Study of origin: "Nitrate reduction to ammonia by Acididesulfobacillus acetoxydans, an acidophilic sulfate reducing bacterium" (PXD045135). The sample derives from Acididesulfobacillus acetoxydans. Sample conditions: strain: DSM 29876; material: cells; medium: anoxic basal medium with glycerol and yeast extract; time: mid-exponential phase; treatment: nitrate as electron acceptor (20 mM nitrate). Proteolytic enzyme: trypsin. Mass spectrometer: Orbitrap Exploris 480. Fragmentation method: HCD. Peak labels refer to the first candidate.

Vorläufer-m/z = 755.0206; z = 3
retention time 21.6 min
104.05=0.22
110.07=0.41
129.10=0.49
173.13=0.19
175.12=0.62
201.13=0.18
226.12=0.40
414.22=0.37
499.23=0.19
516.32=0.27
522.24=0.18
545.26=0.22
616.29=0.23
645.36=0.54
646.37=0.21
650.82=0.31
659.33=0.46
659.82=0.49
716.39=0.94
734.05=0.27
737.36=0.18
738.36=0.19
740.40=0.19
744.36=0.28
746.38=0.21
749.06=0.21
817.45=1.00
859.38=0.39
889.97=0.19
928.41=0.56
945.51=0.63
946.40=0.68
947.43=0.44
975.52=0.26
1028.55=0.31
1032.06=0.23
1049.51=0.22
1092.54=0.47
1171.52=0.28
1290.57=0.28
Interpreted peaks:
  175.12 y1 +R
  516.32 y4 +ELV
  645.36 y5 +E
  716.39 y6 +A
  817.45 y7 +T
  945.51 y8 +Q
  1092.54 y9 +M[Oxidation]
  659.33 y11^2 +PQ
  414.22 b3 +IYH
  545.26 b4 +M
  616.29 b5 +A
  744.36 b7 +GA
  859.38 b8 +D
  946.40 b9 +S
  522.24 b10^2 +P
  1171.52 b11 +Q
  1028.55 y9-CH4SO
  650.82 y11-NH3^2
  928.41 b9-H2O
  226.12 internal-PQ
  104.05 imm. M
  110.07 imm. H
Likeliest peptide: IYHMAGADSPQM[Oxidation]QTAEELVR
Confidence: 0.90
Also possible: none
Chemical formula: C95H151N27O33S2
Precursor mass error: -0.4 ppm
Cleavages seen: 14 of 19
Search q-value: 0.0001
Source protein: Aminodeoxyfutalosine synthase (mqnE, A0A8S0XBF4)
Residues: 321-340
Organism: Acididesulfobacillus acetoxydans
Precursor neutral mass: 2262.040 Da